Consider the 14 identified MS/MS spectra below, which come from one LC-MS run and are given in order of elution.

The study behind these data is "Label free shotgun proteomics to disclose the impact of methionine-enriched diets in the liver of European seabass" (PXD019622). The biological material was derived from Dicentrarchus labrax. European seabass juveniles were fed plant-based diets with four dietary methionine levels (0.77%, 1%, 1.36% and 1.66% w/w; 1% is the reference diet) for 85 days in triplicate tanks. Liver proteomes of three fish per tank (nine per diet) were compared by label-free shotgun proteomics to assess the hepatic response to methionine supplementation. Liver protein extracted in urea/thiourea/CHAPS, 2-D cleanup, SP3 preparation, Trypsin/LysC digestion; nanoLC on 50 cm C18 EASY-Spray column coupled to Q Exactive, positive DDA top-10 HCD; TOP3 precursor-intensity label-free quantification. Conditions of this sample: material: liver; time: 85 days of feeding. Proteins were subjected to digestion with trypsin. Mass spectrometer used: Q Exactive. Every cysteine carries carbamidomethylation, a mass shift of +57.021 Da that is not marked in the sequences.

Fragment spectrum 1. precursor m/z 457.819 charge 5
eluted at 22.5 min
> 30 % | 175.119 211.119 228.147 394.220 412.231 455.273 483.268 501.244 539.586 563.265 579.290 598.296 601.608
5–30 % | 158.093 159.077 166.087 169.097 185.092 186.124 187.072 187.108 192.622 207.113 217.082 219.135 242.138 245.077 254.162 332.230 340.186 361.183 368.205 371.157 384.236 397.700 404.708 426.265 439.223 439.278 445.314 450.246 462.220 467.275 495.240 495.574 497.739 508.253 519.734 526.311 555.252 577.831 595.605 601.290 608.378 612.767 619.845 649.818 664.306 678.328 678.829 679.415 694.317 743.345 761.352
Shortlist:
1. ARPSADADEGPPRRDDAFGER (almost certain)
Monoisotopic mass: 2284.0581 Da
Explained intensity: 71%
Fragment annotation: 158.093 = y1-NH3 | 159.077 = internal SA | 175.119 = y1 | 185.092 = internal PS | 187.072 = internal AD | 211.119 = b2-NH3 | 217.082 = internal DE-CO | 228.147 = b2 | 242.138 = b5²⁺ | 245.077 = internal DE | 254.162 = internal RP | 361.183 = y3 | 371.157 = internal PSAD | 384.236 = a4 | 394.220 = b4-H2O | 412.231 = b4 | 439.223 = y11³⁺ | 455.273 = a5 | 483.268 = b5 | 501.244 = y13³⁺ | 508.253 = y4 | 539.586 = y14³⁺ | 563.265 = y15³⁺ | 579.290 = y5 | 598.296 = b6 | 601.290 = y10-NH3²⁺ | 601.608 = y16³⁺ | 649.818 = y11-NH3²⁺ | 678.328 = y12-NH3²⁺ | 678.829 = y12-NH3²⁺ isotope | 694.317 = y6

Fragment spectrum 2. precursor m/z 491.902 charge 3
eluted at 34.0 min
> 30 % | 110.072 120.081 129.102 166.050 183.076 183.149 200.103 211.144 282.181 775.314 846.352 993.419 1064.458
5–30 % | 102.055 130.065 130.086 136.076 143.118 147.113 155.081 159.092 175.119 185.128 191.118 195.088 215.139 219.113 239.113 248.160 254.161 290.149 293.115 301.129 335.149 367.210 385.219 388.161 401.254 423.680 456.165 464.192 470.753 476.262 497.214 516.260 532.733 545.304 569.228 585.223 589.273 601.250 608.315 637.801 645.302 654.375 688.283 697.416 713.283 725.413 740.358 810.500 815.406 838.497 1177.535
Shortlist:
1. AQPLAFASSHECR (almost certain)
Monoisotopic mass: 1472.6830 Da
Explained intensity: 65%
Fragment annotation: 102.055 = Imm-E | 110.072 = Imm-H | 120.081 = Imm-F | 175.119 = y1 | 183.076 = b2-NH3 | 183.149 = internal PL-CO | 185.128 = internal LA | 191.118 = internal AF-CO | 200.103 = b2 | 211.144 = internal PL | 219.113 = internal AF | 282.181 = internal PLA | 290.149 = internal AFA | 301.129 = y4²⁺ | 335.149 = y2 | 388.161 = y6²⁺ | 423.680 = y7²⁺ | 464.192 = y3 | 497.214 = y8²⁺ | 532.733 = y9²⁺ | 589.273 = y10²⁺ | 601.250 = y4 | 637.801 = y11²⁺ | 688.283 = y5 | 775.314 = y6 | 846.352 = y7 | 993.419 = y8 | 1064.458 = y9 | 1177.535 = y10

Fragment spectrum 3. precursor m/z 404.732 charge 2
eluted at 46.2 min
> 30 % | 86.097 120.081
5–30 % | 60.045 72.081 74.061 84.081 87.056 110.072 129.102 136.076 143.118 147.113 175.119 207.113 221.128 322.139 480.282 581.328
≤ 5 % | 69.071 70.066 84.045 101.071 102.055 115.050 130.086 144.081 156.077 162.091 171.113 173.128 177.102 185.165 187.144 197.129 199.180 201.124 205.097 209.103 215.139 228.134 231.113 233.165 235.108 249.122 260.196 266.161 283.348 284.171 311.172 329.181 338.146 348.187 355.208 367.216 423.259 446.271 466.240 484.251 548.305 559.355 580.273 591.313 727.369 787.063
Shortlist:
1. GGLTGYIK (almost certain)
Monoisotopic mass: 807.4491 Da
Explained intensity: 53%
Fragment annotation: 74.061 = Imm-T | 84.081 = Imm-K-NH3 | 86.097 = Imm-L/I | 87.056 = a2 | 115.050 = b2 | 129.102 = y1-H2O | 130.086 = y1-NH3 | 136.076 = Imm-Y | 143.118 = internal GL-CO | 147.113 = y1 | 171.113 = internal GL | 187.144 = internal LT-CO | 197.129 = internal LT-H2O | 215.139 = internal LT | 228.134 = b3 | 260.196 = y2 | 311.172 = b4-H2O | 322.139 = internal TGY | 329.181 = b4 | 367.216 = y7-H2O²⁺ | 423.259 = y3 | 480.282 = y4 | 581.328 = y5

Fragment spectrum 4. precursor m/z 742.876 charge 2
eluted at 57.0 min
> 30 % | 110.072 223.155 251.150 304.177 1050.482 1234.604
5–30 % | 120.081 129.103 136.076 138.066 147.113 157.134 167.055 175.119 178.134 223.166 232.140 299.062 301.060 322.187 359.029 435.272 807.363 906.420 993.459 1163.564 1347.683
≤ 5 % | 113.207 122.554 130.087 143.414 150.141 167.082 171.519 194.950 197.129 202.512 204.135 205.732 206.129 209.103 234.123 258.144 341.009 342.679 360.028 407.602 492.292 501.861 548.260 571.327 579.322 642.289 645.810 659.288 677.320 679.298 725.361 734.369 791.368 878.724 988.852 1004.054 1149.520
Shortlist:
1. HLALGSVQMCGVGR (almost certain)
Monoisotopic mass: 1483.7388 Da
Explained intensity: 74%
Fragment annotation: 110.072 = Imm-H | 175.119 = y1 | 223.155 = a2 | 232.140 = y2 | 251.150 = b2 | 258.144 = internal LGS | 304.177 = b3-H2O | 322.187 = b3 | 435.272 = b4 | 492.292 = b5 | 548.260 = y5 | 579.322 = b6 | 679.298 = y6 | 734.369 = parent-NH3²⁺ | 807.363 = y7 | 906.420 = y8 | 993.459 = y9 | 1050.482 = y10 | 1163.564 = y11 | 1234.604 = y12 | 1347.683 = y13

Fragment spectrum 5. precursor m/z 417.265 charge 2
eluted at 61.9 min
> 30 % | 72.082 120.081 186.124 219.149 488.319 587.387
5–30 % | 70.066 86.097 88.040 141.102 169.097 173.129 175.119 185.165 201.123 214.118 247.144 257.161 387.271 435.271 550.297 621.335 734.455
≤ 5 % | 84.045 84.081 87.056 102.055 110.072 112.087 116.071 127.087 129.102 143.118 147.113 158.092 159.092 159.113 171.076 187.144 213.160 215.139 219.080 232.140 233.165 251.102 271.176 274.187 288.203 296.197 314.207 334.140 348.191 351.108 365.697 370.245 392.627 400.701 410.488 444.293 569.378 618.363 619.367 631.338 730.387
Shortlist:
1. VFVTIVR (almost certain)
Monoisotopic mass: 832.5171 Da
Explained intensity: 76%
Fragment annotation: 72.082 = Imm-V | 86.097 = Imm-L/I | 112.087 = Imm-R-NH3 | 120.081 = Imm-F | 158.092 = y1-NH3 | 173.129 = internal VT-CO | 175.119 = y1 | 185.165 = internal IV-CO | 187.144 = internal TI-CO | 201.123 = internal VT | 213.160 = internal IV | 215.139 = internal TI | 219.149 = a2 | 247.144 = b2 | 257.161 = y2-NH3 | 274.187 = y2 | 296.197 = internal VTI-H2O | 314.207 = internal VTI | 348.191 = internal FVT | 370.245 = y3-NH3 | 387.271 = y3 | 488.319 = y4 | 569.378 = y5-H2O | 587.387 = y5 | 734.455 = y6

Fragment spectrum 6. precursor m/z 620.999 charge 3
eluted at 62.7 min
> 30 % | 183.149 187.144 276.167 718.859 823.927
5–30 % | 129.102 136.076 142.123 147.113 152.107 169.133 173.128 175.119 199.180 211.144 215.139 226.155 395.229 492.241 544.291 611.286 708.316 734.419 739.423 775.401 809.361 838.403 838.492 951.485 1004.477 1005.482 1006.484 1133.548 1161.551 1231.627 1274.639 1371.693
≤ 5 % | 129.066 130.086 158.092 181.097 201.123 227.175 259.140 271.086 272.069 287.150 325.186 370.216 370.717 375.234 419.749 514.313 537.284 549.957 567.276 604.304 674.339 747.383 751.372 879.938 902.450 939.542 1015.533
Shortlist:
1. LTPLFRPQVTSETDTR (almost certain)
Monoisotopic mass: 1859.9741 Da
Explained intensity: 58%
Fragment annotation: 158.092 = y1-NH3 | 173.128 = internal VT-CO | 175.119 = y1 | 183.149 = internal PL-CO | 187.144 = a2 | 201.123 = internal VT | 211.144 = internal PL | 215.139 = b2 | 259.140 = y2-NH3 | 276.167 = y2 | 325.186 = internal PQV | 492.241 = y4 | 514.313 = internal PLFR | 567.276 = y10²⁺ | 708.316 = y6 | 718.859 = y12²⁺ | 739.423 = internal PLFRPQ | 775.401 = y13²⁺ | 809.361 = y7 | 823.927 = y14²⁺ | 1133.548 = y10

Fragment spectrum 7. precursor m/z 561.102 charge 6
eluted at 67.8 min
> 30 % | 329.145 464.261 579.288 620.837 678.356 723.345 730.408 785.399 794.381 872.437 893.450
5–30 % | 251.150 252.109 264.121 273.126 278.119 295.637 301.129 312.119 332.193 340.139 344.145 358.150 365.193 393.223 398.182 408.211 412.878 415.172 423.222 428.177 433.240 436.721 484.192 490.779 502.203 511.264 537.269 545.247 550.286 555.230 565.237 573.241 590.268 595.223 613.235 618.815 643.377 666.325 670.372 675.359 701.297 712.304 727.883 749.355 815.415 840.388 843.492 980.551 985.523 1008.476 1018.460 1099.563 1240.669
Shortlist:
1. GYHGSAQPSNEHFKELDDIHNIGHVDAAFR (almost certain)
Monoisotopic mass: 3360.5660 Da
Explained intensity: 40%
Fragment annotation: 278.119 = b6-H2O²⁺ | 340.139 = b3-H2O | 344.145 = internal LDD | 358.150 = b3 | 365.193 = internal IHN | 393.223 = y3 | 408.211 = y7²⁺ | 412.878 = y11³⁺ | 415.172 = b4 | 428.177 = internal PSNE | 436.721 = y8²⁺ | 464.261 = y4 | 484.192 = b5-H2O | 502.203 = b5 | 545.247 = a6 | 550.286 = y10²⁺ | 555.230 = b6-H2O | 565.237 = internal PSNEH | 573.241 = b6 | 579.288 = y5 | 618.815 = y11²⁺ | 675.359 = y12²⁺ | 678.356 = y6 | 701.297 = b7 | 712.304 = internal PSNEHF | 815.415 = y7 | 872.437 = y8 | 985.523 = y9 | 1099.563 = y10

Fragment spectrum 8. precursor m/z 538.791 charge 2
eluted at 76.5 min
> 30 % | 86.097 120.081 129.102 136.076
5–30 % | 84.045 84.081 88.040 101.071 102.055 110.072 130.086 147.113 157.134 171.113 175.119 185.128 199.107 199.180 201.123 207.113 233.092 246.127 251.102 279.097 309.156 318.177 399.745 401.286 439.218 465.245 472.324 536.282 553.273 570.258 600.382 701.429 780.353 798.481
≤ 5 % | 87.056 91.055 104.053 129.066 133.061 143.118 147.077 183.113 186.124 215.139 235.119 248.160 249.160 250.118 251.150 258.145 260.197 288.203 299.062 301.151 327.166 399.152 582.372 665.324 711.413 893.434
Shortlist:
1. YDPTQALLR (almost certain)
Monoisotopic mass: 1075.5662 Da
Explained intensity: 61%
Fragment annotation: 84.045 = Imm-Q-NH3 | 86.097 = Imm-L/I | 88.040 = Imm-D | 101.071 = Imm-Q | 136.076 = Imm-Y | 157.134 = internal AL-CO | 171.113 = internal PT-CO | 175.119 = y1 | 185.128 = internal AL | 199.107 = internal PT | 251.102 = a2 | 279.097 = b2 | 288.203 = y2 | 301.151 = internal TQA | 309.156 = internal PTQ-H2O | 327.166 = internal PTQ | 399.745 = y7²⁺ | 401.286 = y3 | 472.324 = y4 | 600.382 = y5 | 701.429 = y6 | 798.481 = y7

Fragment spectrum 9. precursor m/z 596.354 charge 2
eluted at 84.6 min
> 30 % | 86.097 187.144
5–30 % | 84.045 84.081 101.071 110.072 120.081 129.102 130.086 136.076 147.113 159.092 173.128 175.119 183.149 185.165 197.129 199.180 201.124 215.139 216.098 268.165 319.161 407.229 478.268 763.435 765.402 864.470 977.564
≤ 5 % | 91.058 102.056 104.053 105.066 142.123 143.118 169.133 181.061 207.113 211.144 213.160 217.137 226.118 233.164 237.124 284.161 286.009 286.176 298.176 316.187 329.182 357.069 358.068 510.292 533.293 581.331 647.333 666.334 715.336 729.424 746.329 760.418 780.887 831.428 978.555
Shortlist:
1. TITLSVVAPYK (almost certain)
Monoisotopic mass: 1190.6911 Da
Explained intensity: 59%
Fragment annotation: 84.081 = Imm-K-NH3 | 86.097 = Imm-L/I | 129.102 = y1-H2O | 130.086 = y1-NH3 | 136.076 = Imm-Y | 147.113 = y1 | 173.128 = internal LS-CO | 187.144 = a2 | 197.129 = b2-H2O | 201.124 = internal LS | 215.139 = b2 | 268.165 = internal VAP | 286.176 = internal SVV | 298.176 = b3-H2O | 316.187 = b3 | 407.229 = y3 | 478.268 = y4 | 763.435 = y7 | 977.564 = y9
Probable co-eluting peptide: SQIVVAAWYR, charge 2, m/z 596.83; its peaks: 175.119 = y1 | 216.098 = b2 | 329.182 = b3 | 666.334 = y5 | 765.402 = y6 | 864.470 = y7

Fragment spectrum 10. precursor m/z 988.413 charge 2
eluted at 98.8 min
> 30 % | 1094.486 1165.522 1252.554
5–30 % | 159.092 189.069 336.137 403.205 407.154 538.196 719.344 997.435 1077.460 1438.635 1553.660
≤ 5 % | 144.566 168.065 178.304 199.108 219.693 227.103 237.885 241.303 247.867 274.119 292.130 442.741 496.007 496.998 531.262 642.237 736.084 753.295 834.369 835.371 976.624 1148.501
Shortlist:
1. MGFSDWSAPYDSTQGGNR (almost certain)
Monoisotopic mass: 1974.8166 Da
Explained intensity: 85%
Fragment annotation: 159.092 = Imm-W | 189.069 = b2 | 274.119 = internal WS | 292.130 = internal GFS | 336.137 = b3 | 403.205 = y4 | 407.154 = internal GFSD | 531.262 = y5 | 538.196 = b5 | 719.344 = y7 | 834.369 = y8 | 835.371 = y8 isotope | 997.435 = y9 | 1077.460 = y10-NH3 | 1094.486 = y10 | 1148.501 = y11-NH3 | 1165.522 = y11 | 1252.554 = y12 | 1438.635 = y13 | 1553.660 = y14

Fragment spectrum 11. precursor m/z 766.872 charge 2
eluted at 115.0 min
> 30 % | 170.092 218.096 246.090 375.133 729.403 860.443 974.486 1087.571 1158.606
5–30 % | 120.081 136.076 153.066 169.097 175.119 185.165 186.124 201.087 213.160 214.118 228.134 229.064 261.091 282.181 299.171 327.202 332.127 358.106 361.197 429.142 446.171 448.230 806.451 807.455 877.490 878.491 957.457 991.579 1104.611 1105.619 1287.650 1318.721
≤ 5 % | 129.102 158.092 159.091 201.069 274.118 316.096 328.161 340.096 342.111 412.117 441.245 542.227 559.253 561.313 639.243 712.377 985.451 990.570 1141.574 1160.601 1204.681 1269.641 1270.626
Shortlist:
1. NMEALNMPAISWR (almost certain)
Monoisotopic mass: 1531.7276 Da
Explained intensity: 68%
Fragment annotation: 158.092 = y1-NH3 | 159.091 = Imm-W | 169.097 = internal PA | 175.119 = y1 | 201.087 = internal EA | 218.096 = a2 | 228.134 = internal LN | 229.064 = b2-NH3 | 246.090 = b2 | 261.091 = internal ME | 274.118 = internal SW | 282.181 = internal PAI | 299.171 = internal ALN | 332.127 = internal MEA | 358.106 = b3-NH3 | 361.197 = y2 | 375.133 = b3 | 429.142 = b4-NH3 | 446.171 = b4 | 448.230 = y3 | 542.227 = b5-NH3 | 559.253 = b5 | 561.313 = y4 | 712.377 = y6-NH3 | 729.403 = y6 | 860.443 = y7 | 957.457 = y8-NH3 | 974.486 = y8 | 1087.571 = y9 | 1141.574 = y10-NH3 | 1158.606 = y10 | 1269.641 = y11-H2O | 1270.626 = y11-NH3 | 1287.650 = y11
Probable co-eluting peptide: VINVNIAGTFNVIR, charge 2, m/z 765.44; its peaks: 213.160 = b2 | 327.202 = b3 | 806.451 = y7 | 877.490 = y8 | 990.570 = y9 | 1104.611 = y10

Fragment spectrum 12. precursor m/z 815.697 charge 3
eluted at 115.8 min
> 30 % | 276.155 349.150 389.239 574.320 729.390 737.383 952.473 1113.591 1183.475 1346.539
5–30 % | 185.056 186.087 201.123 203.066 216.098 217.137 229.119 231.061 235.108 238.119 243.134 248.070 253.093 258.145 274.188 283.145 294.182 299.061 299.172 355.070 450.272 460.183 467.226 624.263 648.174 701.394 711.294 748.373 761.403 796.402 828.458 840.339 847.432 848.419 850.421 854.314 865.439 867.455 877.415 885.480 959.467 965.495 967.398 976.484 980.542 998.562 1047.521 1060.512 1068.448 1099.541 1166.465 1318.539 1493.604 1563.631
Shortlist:
1. DDIEEDHLTDYFSQYGQIEK (almost certain)
Monoisotopic mass: 2444.0656 Da
Explained intensity: 63%
Fragment annotation: 186.087 = internal GQ | 201.123 = internal DI-CO | 203.066 = a2 | 216.098 = internal SQ | 229.119 = internal DI | 231.061 = b2 | 235.108 = internal FS | 243.134 = internal IE | 253.093 = internal DH | 258.145 = y2-H2O | 276.155 = y2 | 299.172 = internal GQI | 349.150 = internal QYG | 389.239 = y3 | 467.226 = internal DHLT | 574.320 = y5 | 737.383 = y6 | 847.432 = y7-H2O | 848.419 = y7-NH3 | 854.314 = b7 | 865.439 = y7 | 952.473 = y8 | 967.398 = b8 | 1068.448 = b9 | 1099.541 = y9 | 1183.475 = b10 | 1318.539 = a11 | 1346.539 = b11 | 1493.604 = b12

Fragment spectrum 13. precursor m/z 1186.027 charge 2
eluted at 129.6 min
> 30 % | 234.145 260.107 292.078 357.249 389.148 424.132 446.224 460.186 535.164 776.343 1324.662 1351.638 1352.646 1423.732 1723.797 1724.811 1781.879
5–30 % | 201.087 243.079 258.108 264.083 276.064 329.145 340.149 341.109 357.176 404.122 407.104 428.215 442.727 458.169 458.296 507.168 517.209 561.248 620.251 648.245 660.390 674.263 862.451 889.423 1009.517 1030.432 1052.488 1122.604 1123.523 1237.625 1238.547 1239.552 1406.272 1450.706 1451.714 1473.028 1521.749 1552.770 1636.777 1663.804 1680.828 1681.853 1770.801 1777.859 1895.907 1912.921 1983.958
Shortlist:
1. MCDQISDAVLDAYLSQDPDSK (almost certain)
Monoisotopic mass: 2370.0355 Da
Explained intensity: 51%
Fragment annotation: 234.145 = y2 | 264.083 = a2 | 292.078 = b2 | 357.176 = internal DQI | 404.122 = internal CDQ | 407.104 = b3 | 428.215 = y4-H2O | 446.224 = y4 | 507.168 = a4 | 517.209 = internal CDQI | 535.164 = b4 | 561.248 = y5 | 620.251 = a5 | 648.245 = b5 | 776.343 = y7 | 889.423 = y8 | 1052.488 = y9 | 1123.523 = y10 | 1238.547 = y11 | 1239.552 = y11 isotope | 1351.638 = y12 | 1352.646 = y12 isotope | 1450.706 = y13 | 1451.714 = y13 isotope | 1521.749 = y14 | 1636.777 = y15 | 1723.797 = y16 | 1724.811 = y16 isotope
Probable co-eluting peptide: MQEAMTQEVSDIFSDTTTPIK, charge 2, m/z 1186.55; its peaks: 260.107 = b2 | 357.249 = y3 | 389.148 = b3 | 458.296 = y4 | 460.186 = b4 | 660.390 = y6 | 862.451 = y8 | 1009.517 = y9 | 1122.604 = y10 | 1237.625 = y11 | 1324.662 = y12 | 1423.732 = y13 | 1552.770 = y14 | 1680.828 = y15 | 1781.879 = y16 | 1912.921 = y17 | 1983.958 = y18

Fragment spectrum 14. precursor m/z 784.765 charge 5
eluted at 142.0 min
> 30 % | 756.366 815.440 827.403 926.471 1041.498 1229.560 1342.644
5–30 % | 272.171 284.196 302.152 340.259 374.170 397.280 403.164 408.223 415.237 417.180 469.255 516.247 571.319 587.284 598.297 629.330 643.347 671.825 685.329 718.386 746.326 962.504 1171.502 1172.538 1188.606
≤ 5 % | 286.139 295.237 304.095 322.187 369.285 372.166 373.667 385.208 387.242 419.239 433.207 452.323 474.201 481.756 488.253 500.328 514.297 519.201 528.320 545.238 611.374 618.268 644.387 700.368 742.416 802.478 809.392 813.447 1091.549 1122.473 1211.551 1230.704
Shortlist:
1. AHYM[Oxidation]VQPLAFHTPDCNCQGFIDLPEFPFGLEPR (highly likely)
Monoisotopic mass: 3918.7957 Da
Explained intensity: 18%
Fragment annotation: 272.171 = y2 | 372.166 = b3 | 373.667 = b6²⁺ | 408.223 = y7²⁺ | 481.756 = y8²⁺ | 514.297 = y4 | 519.201 = b4 | 571.319 = y5 | 618.268 = b5 | 718.386 = y6 | 746.326 = b6 | 815.440 = y7 | 962.504 = y8 | 1091.549 = y9 | 1122.473 = b19²⁺ | 1188.606 = y10
Probable co-eluting peptide: IIIGMDVAASEFFR, charge 2, m/z 784.91; its peaks: 322.187 = y2 | 340.259 = b3 | 397.280 = b4 | 469.255 = y3 | 528.320 = b5 | 598.297 = y4 | 643.347 = b6 | 685.329 = y5 | 742.416 = b7 | 756.366 = y6 | 813.447 = b8 | 827.403 = y7 | 926.471 = y8 | 1041.498 = y9 | 1172.538 = y10 | 1229.560 = y11 | 1342.644 = y12